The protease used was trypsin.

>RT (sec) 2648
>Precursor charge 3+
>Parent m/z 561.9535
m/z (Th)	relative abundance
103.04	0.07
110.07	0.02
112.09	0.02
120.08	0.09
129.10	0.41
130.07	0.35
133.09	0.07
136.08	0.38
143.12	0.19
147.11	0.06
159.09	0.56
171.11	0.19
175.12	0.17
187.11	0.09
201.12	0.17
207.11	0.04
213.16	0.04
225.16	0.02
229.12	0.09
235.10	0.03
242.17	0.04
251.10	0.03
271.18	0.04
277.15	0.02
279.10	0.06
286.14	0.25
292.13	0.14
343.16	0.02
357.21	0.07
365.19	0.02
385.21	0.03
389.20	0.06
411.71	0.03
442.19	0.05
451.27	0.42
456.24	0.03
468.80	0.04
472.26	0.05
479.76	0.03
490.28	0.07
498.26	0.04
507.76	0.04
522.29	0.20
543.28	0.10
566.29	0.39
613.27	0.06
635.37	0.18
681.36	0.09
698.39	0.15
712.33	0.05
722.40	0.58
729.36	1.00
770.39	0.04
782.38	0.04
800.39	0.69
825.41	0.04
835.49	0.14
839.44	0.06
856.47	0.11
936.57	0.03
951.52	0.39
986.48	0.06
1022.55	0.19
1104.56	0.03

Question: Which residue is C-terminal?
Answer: R = arginine.

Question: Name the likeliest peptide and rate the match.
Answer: {"LKDLNNWAYDYLR": 0.99}

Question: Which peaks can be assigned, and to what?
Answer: imm. R-NH3 = 112.09, imm. Y = 136.08, imm. W = 159.09, y1 = 175.12, int(DL-CO) = 201.12, b2-NH3 = 225.16, int(DL) = 229.12, int(YD-CO) = 251.10, y2-NH3 = 271.18, int(YL) = 277.15, int(YD) = 279.10, b3 = 357.21, y5(2+) = 365.19, y3 = 451.27, y4 = 566.29, b6-NH3 = 681.36, b6 = 698.39, y5-NH3 = 712.33, y5 = 729.36, y6-H2O = 782.38, y6 = 800.39

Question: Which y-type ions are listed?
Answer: y1, y3, y4, y5 and y6.

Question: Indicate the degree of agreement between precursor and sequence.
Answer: Error -1.8 ppm vs. calculated m/z 561.9545.

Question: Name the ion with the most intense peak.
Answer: The ion at m/z 729.36 is y5, corresponding to the last 5 residues (YDYLR), charge 1+.